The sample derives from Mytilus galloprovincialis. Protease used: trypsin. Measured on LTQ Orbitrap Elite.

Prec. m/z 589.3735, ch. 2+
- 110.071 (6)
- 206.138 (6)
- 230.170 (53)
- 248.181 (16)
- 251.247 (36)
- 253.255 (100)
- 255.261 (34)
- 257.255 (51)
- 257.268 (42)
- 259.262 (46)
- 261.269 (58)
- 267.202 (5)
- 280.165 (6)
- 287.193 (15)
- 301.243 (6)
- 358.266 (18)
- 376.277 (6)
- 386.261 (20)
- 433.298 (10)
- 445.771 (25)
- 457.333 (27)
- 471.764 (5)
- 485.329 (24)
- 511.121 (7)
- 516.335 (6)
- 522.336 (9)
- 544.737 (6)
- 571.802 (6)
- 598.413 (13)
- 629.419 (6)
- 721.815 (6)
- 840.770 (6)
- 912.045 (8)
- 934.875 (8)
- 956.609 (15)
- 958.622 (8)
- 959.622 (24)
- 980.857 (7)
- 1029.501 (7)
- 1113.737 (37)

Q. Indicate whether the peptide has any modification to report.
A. Yes, the peptide has a TMT 6/10/11-plex tag on the N-terminus, oxidation on M5 and a TMT 6/10/11-plex tag on K7.

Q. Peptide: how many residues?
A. It has 7 residues.

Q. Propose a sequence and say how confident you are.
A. [+229.1629]-GVVLM[+15.9949]GK[+229.1629]
Probability correct: 0.99

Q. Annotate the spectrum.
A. {"cleaved tag": 230.17, "a3+": 457.33, "b3+": 485.33, "b2+": 386.26, "a2+": 358.27, "b1+": 287.19, "b4+": 598.41, "y2+": 433.30, "y1+": 376.28, "y4-CH4SO+": 629.42, "y3-CH4SO+": 516.34}

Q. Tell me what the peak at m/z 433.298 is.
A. The peak at m/z 433.298 comes from y2+, that is, the last 2 residues (GK), charge 1+.